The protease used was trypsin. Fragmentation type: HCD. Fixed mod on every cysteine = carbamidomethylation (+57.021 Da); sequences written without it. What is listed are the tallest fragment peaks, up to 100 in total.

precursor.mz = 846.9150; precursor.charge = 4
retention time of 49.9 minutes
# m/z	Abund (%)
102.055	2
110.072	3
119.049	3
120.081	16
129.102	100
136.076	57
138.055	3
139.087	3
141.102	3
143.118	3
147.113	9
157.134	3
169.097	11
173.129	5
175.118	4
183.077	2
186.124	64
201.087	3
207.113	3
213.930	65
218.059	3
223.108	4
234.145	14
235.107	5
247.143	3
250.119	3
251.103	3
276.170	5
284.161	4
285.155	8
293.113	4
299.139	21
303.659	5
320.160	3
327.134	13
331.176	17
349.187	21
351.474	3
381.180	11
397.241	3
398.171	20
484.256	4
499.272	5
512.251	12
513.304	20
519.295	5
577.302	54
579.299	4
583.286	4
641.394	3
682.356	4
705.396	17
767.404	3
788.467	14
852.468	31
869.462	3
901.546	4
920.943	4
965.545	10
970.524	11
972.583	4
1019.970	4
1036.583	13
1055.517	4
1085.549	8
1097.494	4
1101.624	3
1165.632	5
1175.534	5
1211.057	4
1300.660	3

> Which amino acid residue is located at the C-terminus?
Lysine (K)

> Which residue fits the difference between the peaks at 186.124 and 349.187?
It works out to 163.063, which fits tyrosine (Y) (residue mass 163.063).

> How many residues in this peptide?
It contains 29 residues.

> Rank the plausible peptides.
GKYYAVNYPLRDGIDDESYEAIFKPVM[+15.9949]SK
How sure: secure, 99%
Alternative assignments: none

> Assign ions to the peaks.
| m/z | ion |
|---|---|
| 102.055 | imm(E) |
| 120.081 | imm(F) |
| 129.102 | y1-H2O |
| 136.076 | imm(Y) |
| 147.113 | y1 |
| 169.097 | b2-NH3 |
| 183.077 | int. EA-H2O |
| 186.124 | b2 |
| 201.087 | int. EA |
| 207.113 | int. YA-CO |
| 223.108 | int. SY-CO |
| 234.145 | y2 |
| 235.107 | int. YA |
| 251.103 | int. SY |
| 276.170 | int. FK |
| 285.155 | int. AVN |
| 293.113 | int. YE |
| 299.139 | int. YY-CO |
| 327.134 | int. YY |
| 331.176 | b3-H2O |
| 349.187 | b3 |
| 381.180 | y3 |
| 398.171 | int. YYA |
| 484.256 | a4 |
| 512.251 | b4 |
| 513.304 | y5-CH4SO |
| 577.302 | y5 |
| 583.286 | b5 |
| 641.394 | y6-CH4SO |
| 682.356 | b6 |
| 705.396 | y6 |
| 788.467 | y7-CH4SO |
| 852.468 | y7 |
| 901.546 | y8-CH4SO |
| 920.943 | b16^2 |
| 965.545 | y8 |
| 972.583 | y9-CH4SO |
| 1019.970 | b18-H2O^2 |
| 1036.583 | y9 |
| 1101.624 | y10-CH4SO |
| 1165.632 | y10 |